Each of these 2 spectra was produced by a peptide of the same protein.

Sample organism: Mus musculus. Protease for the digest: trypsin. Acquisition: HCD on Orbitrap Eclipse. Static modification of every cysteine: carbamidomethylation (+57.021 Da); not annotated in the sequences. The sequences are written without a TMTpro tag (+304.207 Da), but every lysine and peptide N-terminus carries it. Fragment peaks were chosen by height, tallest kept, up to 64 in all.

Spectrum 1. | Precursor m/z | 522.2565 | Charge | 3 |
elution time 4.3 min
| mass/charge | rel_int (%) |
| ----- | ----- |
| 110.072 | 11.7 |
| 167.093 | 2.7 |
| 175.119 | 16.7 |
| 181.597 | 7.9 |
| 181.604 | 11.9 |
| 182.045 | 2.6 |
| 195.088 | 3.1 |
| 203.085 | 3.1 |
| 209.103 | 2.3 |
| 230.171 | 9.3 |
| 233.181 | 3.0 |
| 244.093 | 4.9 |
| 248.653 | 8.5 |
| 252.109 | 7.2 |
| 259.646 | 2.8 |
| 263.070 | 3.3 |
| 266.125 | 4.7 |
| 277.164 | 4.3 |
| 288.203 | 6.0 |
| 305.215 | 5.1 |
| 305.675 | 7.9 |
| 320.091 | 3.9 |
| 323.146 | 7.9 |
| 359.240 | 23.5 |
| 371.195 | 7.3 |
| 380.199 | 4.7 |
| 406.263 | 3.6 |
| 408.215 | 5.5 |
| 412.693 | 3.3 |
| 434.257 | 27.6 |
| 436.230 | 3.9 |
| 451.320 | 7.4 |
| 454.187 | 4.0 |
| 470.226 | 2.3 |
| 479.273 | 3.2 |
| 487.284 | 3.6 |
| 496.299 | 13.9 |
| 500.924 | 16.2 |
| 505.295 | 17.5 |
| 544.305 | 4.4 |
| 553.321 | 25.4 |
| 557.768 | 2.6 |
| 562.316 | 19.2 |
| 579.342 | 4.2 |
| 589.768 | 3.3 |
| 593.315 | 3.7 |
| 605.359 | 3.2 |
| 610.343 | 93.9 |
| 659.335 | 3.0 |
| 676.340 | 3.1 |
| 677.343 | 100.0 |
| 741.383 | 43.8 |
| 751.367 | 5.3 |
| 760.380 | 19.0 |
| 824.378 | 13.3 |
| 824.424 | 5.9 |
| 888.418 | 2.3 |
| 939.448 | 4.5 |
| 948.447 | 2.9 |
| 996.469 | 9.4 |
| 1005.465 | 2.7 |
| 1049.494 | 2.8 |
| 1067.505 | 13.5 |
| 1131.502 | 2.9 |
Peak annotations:
m/z 175.119: y1 +R
m/z 288.203: y2 +I
m/z 359.240: y3 +A
m/z 496.299: y4 +H
m/z 248.653: y4 2+
m/z 553.321: y5 +G
m/z 277.164: y5 2+
m/z 610.343: y6 +G
m/z 305.675: y6 2+
m/z 741.383: y7 +M
m/z 371.195: y7 2+
m/z 888.418: y8 +M[+15.9949]
m/z 1131.502: y11 +AGD
m/z 434.257: b1 +E
m/z 505.295: b2 +A
m/z 562.316: b3 +G
m/z 677.343: b4 +D
m/z 824.378: b5 +M[+15.9949]
m/z 479.273: y4-NH3
m/z 593.315: y6-NH3
m/z 824.424: y8-CH4SO
m/z 939.448: y9-CH4SO
m/z 996.469: y10-CH4SO
m/z 1067.505: y11-CH4SO
m/z 487.284: b2-H2O
m/z 544.305: b3-H2O
m/z 659.335: b4-H2O
m/z 760.380: b5-CH4SO
m/z 948.447: b7-CH4SO
m/z 1005.465: b8-CH4SO
m/z 406.263: a1
m/z 500.924: precursor-CH4SO 3+
m/z 167.093: internal GH-CO
m/z 195.088: internal GH
m/z 209.103: internal HA
m/z 244.093: internal AGD
m/z 252.109: internal GGH
m/z 263.070: internal DM[+15.9949]
m/z 266.125: internal GHA
m/z 320.091: internal GDM[+15.9949]
m/z 323.146: internal GGHA
m/z 110.072: imm H
m/z 305.215: intact tag
Likeliest peptide: EAGDM[+15.9949]MGGHAIR
Chance of being right: 0.99

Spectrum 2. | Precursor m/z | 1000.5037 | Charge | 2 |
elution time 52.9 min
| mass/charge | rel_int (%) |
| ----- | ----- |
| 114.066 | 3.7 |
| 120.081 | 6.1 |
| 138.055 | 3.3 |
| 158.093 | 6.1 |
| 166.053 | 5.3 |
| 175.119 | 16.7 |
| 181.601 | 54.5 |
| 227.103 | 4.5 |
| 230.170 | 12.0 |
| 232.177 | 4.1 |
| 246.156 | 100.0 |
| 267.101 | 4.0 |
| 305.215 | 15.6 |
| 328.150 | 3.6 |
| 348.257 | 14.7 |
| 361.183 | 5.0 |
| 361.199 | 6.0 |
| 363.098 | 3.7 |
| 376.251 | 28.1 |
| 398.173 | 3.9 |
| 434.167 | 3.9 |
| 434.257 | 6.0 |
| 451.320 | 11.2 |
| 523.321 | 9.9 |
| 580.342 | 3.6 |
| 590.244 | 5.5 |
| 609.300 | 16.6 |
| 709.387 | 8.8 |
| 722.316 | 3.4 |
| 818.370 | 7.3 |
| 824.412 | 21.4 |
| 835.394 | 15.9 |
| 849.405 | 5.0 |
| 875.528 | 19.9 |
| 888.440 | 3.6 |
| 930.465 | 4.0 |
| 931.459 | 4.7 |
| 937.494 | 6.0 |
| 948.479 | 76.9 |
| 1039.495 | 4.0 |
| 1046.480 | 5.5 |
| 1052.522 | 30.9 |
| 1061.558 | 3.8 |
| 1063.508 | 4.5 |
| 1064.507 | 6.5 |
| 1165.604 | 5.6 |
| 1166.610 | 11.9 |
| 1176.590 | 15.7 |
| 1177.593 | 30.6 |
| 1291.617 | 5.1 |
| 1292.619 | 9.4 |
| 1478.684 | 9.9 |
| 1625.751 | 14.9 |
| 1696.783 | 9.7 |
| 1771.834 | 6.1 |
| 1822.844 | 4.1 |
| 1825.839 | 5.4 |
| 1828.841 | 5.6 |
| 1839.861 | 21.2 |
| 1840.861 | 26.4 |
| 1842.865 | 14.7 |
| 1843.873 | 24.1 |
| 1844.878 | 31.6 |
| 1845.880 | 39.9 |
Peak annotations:
m/z 175.119: y1 +R
m/z 246.156: y2 +A
m/z 361.183: y3 +D
m/z 609.300: y5 +TF
m/z 835.394: y7 +PE
m/z 948.479: y8 +L
m/z 1063.508: y9 +D
m/z 1176.590: y10 +I
m/z 1291.617: y11 +D
m/z 376.251: b1 +A
m/z 523.321: b2 +F
m/z 580.342: b3 +G
m/z 709.387: b4 +E
m/z 824.412: b5 +D
m/z 937.494: b6 +I
m/z 1052.522: b7 +D
m/z 1165.604: b8 +L
m/z 158.093: y1-NH3
m/z 818.370: y7-NH3
m/z 930.465: y8-H2O
m/z 931.459: y8-NH3
m/z 1046.480: y9-NH3
m/z 348.257: a1
m/z 227.103: internal PE
m/z 328.150: internal PET
m/z 590.244: internal PETFD
m/z 120.081: imm F
m/z 305.215: intact tag
Likeliest peptide: AFGEDIDLPETFDAR
Chance of being right: 0.99

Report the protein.
Cathepsin B (Ctsb, P10605).

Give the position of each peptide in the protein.
AFGEDIDLPETFDAR (73-87), EAGDMMGGHAIR (270-281).

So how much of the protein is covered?
They cover 27 of 339 residues (8%).